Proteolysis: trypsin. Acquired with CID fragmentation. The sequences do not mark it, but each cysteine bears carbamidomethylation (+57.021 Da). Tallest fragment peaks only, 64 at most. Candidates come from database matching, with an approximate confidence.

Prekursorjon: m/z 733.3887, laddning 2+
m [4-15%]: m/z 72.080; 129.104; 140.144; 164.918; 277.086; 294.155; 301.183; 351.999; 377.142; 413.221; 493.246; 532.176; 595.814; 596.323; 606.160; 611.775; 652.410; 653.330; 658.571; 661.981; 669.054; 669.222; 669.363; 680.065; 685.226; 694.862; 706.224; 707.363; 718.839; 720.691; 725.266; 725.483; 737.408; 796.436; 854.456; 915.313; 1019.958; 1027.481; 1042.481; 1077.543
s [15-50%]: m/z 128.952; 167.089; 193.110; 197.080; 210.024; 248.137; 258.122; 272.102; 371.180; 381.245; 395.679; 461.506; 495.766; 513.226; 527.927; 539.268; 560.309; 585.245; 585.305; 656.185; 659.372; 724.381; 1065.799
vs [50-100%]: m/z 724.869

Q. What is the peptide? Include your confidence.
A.
1. QFISHGHVTVGGAR (prob. 99%)

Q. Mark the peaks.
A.
* 72.080 = immonium V
* 248.137 = a2
* 258.122 = b2-H2O
* 294.155 = internal-GHV
* 395.679 = b7-NH3²⁺
* 495.766 = y10²⁺
* 539.268 = y11²⁺
* 560.309 = y6
* 595.814 = y12²⁺
* 659.372 = y7
* 669.363 = y13²⁺
* 724.381 = prec-H2O²⁺
* 724.869 = prec-NH3²⁺
* 796.436 = y8
* 1077.543 = y11

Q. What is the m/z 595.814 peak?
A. The m/z 595.814 peak is y12²⁺, meaning the last 12 residues (ISHGHVTVGGAR), charge 2+.